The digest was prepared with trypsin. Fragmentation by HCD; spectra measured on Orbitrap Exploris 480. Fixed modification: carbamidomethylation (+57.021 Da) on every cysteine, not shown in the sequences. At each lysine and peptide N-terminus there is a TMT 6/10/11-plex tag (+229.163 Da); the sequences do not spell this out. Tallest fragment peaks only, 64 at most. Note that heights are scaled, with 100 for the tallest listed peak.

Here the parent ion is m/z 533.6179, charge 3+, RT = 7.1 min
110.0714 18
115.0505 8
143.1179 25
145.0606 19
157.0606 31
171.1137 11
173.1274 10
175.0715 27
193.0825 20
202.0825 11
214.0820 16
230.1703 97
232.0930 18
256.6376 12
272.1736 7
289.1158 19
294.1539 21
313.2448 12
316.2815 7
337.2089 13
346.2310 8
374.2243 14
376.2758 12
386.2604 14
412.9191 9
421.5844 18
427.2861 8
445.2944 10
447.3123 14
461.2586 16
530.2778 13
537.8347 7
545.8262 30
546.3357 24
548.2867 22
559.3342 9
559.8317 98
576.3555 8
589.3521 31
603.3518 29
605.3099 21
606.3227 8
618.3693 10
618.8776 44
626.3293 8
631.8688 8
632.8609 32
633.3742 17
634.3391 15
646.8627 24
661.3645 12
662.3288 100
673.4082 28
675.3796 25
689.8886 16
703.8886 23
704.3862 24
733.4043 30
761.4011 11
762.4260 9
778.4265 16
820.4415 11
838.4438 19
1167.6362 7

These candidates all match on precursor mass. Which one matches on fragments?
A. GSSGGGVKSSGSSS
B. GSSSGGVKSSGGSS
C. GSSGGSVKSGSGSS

Answer: B
Matched fragment ions of the b and y series: 5 for A, 13 for B and 11 for C.

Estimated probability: 99%
Fragment annotation: 193.0825: y2+, 838.4438: y7+, 374.2243: b2+, 461.2586: b3+, 548.2867: b4+, 605.3099: b5+, 662.3288: b6+, 761.4011: b7+, 559.8317: b8++, 603.3518: b9++, 646.8627: b10++, 675.3796: b11++, 703.8886: b12++, 175.0715: y2-H2O+, 232.0930: y3-H2O+, 289.1158: y4-H2O+, 820.4415: y7-H2O+, 530.2778: b4-H2O+, 346.2310: a2+, 634.3391: a6+, 733.4043: a7+, 202.0825: internal SGG, 589.3521: internal KSSG, 230.1703: whole tag, 704.3862: b12++ 13C